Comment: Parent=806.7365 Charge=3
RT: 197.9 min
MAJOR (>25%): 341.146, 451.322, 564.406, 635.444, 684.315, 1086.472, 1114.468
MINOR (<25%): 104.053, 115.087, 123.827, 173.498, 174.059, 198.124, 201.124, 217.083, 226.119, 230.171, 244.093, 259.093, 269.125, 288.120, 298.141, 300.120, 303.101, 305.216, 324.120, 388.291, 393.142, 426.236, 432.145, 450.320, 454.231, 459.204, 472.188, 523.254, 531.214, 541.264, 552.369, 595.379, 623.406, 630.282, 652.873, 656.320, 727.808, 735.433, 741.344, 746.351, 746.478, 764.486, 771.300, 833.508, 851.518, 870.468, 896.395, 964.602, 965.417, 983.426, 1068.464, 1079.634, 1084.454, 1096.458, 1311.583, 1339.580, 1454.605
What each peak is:
104.053  immonium M
174.059  b1
198.124  internal-PQ-CO
201.124  internal-LS
217.083  internal-SE
226.119  internal-PQ
244.093  internal-QD
288.120  internal-SEA
300.120  internal-PDS
303.101  b2
305.216  tag ion
341.146  internal-QPD
451.322  y1
454.231  internal-PQDL
459.204  b3
472.188  internal-MPQD
541.264  internal-PQDLS
564.406  y2
635.444  y3
652.873  y9²⁺
656.320  a5
684.315  b5
727.808  b12²⁺
746.478  y4-H2O
764.486  y4
833.508  y5-H2O
851.518  y5
896.395  b7
964.602  y6
965.417  b8-H2O
983.426  b8
1079.634  y7
1086.472  a9
1096.458  b9-H2O
1114.468  b9
1311.583  a11
1339.580  b11
1454.605  b12
Leading candidate: (ac)-MERPQPDSMPQDLSEALK(tmtpro) 99%
Matched intensity: 87%; Cleavages seen: 14 of 17; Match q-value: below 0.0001; From protein: Heme oxygenase 1 (Hmox1, P14901); Taxon: Mus musculus; Observed mass: 2417.188 Da; Residues the ladder does not order: P4-Q5, P6-D7, P10-Q11

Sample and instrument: Organism of origin: Mus musculus. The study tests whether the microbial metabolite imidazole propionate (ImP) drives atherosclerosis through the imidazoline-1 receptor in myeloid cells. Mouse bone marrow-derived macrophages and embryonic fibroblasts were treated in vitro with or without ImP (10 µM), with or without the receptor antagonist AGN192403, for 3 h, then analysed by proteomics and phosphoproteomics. Protein cleavage by trypsin. MS/MS on Orbitrap Fusion, fragmentation by HCD.